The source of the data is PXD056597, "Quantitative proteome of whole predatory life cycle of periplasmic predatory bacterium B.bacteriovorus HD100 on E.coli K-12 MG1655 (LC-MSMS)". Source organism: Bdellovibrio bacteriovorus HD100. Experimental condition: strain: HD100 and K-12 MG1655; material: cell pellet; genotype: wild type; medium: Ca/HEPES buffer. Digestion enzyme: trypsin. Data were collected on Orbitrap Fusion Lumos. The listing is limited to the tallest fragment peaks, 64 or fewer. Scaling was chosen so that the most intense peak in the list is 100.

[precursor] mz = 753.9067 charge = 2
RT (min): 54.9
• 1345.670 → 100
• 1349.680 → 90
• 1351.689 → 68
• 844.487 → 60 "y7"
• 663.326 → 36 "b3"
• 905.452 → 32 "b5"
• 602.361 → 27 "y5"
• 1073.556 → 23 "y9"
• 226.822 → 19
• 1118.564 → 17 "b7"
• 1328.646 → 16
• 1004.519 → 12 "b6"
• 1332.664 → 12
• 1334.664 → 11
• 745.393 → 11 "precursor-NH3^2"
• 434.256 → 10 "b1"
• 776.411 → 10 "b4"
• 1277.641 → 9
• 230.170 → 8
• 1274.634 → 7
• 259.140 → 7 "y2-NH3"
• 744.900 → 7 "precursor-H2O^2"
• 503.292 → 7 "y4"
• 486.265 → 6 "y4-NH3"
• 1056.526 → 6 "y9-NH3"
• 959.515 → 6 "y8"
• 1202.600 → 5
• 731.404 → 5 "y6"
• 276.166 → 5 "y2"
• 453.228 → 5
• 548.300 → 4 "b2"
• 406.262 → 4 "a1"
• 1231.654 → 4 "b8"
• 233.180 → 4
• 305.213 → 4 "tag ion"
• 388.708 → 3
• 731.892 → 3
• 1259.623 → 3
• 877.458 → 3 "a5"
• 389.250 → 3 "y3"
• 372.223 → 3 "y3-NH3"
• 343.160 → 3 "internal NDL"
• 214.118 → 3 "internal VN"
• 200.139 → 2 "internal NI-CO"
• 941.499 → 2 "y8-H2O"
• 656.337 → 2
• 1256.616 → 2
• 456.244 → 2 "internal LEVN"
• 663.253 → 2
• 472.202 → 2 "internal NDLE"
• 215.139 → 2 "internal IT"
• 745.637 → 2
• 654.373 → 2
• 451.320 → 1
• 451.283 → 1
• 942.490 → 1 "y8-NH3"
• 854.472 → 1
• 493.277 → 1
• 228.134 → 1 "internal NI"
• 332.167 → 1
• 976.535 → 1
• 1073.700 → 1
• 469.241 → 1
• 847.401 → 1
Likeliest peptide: [TMTpro]-ENDLEVNITR
Confidence: 99%
Calculated monoisotopic mass: 1505.8010 Da | Mass error: -1.4 ppm | Intensity explained: 46% | Bond coverage: 8 of 9 | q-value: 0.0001 | Source protein: Large ribosomal subunit assembly factor BipA (typA, Q6MRF0) | Location: 531-540 | Taxon: Bdellovibrio bacteriovorus | Residues the ladder does not order: T9-R10